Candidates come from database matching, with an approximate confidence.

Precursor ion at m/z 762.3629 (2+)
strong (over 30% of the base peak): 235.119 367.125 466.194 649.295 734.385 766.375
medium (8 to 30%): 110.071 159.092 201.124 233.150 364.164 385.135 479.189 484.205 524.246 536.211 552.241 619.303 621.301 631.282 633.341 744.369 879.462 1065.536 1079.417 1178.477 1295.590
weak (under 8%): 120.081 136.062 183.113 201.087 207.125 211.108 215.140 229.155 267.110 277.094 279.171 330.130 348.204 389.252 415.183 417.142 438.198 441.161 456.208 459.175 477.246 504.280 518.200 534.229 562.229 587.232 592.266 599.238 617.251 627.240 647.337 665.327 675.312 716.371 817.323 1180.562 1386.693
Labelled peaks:
y3	389.252
y4	504.280
y5	619.303
y6	766.375
y7	879.462
y8	1065.536
y9	1180.562
y10	1295.590
b4	459.175
b2-H2O	211.108
b4-H2O	441.161
b5-H2O	627.240
a2	201.124
int(VDD)	330.130
int(DDW)	417.142
imm. F	120.081
imm. W	159.092
Proposed peptides:
  EVDDWIFDDITR [0.90]
Formula: C68H98N16O24
Monoisotopic mass: 1522.6940 Da
Mass error: +11.3 ppm
Intensity explained: 21%
Bond coverage: 8 of 11
Stretches of unproven order: E1-V2, I10-R12

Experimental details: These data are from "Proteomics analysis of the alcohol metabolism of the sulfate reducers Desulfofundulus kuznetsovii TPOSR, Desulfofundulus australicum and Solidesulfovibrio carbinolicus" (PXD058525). Recorded for this sample: organism: Desulfofundulus kuznetsovii; strain: TPOSR; material: cells; genotype: wild type; treatment: electron donor: lactate (control); dose: 20 mM; time: mid-exponential phase; setting: 55 °C. Protease for the digest: trypsin. Peptides were fragmented with HCD and the spectra were recorded on Orbitrap Exploris 480.